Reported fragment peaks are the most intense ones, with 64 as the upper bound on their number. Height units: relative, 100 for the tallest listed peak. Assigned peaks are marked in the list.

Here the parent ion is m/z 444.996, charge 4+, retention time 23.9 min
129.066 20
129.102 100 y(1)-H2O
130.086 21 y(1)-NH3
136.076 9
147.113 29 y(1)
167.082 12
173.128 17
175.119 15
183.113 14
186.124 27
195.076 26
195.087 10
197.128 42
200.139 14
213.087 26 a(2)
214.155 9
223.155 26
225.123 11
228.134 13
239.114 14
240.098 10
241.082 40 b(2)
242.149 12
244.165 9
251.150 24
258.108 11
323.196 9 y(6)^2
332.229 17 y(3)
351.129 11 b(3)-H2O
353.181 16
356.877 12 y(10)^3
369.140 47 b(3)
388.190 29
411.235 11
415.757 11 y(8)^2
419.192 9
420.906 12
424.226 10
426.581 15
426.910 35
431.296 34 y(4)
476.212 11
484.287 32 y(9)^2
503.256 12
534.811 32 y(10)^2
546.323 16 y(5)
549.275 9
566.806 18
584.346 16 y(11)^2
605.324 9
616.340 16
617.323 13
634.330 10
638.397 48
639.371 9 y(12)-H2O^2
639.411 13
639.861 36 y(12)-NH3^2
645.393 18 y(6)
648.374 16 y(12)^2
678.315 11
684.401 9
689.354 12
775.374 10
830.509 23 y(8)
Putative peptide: [Gln->pyro-Glu]-QEQIQVTHGKVDVGKK, 99%
Modifications: cyclisation to pyroglutamate on the N-terminus | Calculated mass: 1775.9530 Da | Intensity explained: 45% | Backbone bonds with an ion: 12 of 15 | Precursor neutral mass: 1775.955 Da | Order not shown by the fragments: Q1-E2, G9-K10, G14-K15

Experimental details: Taxon: Homo sapiens. The sample: clinical group: histologically normal; time: fetal; material: heart; extract: basic reversed-phase peptide fractionation; method: basic reversed-phase fractionation, LTQ Orbitrap Elite; fraction: 12. Protein digestion was performed with trypsin. How were the ions fragmented? By HCD.